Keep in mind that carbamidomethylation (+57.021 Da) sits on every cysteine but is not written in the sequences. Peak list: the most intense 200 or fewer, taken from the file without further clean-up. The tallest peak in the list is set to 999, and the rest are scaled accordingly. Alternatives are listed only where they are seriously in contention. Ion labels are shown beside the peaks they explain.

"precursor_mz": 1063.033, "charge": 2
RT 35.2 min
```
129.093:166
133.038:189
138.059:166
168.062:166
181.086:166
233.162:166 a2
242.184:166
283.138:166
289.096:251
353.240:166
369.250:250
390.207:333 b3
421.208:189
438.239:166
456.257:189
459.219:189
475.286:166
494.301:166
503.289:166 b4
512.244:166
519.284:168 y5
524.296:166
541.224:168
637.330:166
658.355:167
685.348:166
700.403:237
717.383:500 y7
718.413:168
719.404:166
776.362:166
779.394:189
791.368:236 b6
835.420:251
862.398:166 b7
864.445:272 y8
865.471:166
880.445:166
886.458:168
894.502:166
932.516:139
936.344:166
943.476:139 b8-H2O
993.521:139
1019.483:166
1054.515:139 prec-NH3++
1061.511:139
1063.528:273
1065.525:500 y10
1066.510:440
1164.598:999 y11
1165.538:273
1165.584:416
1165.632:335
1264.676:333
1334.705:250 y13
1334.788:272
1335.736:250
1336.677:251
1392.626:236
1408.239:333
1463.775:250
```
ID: LFELCQAVVNSFPTGSIDK
Probability correct: 0.99
Explained intensity: 28%; Bonds covered: 9 of 18; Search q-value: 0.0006; Source protein: Dyp-type peroxidase family protein (T265_07809, A0A075AAE2); Species: Opisthorchis viverrini; Observed mass: 2124.051 Da

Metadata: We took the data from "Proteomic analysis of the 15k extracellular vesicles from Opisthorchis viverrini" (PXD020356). The sample comes from Opisthorchis viverrini. Sample details: material: extracellular vesicles pelleting at 15,000 g (microvesicles); extract: EV cargo (luminal) proteins. The proteins had been digested by trypsin. Spectrometer: TripleTOF 6600.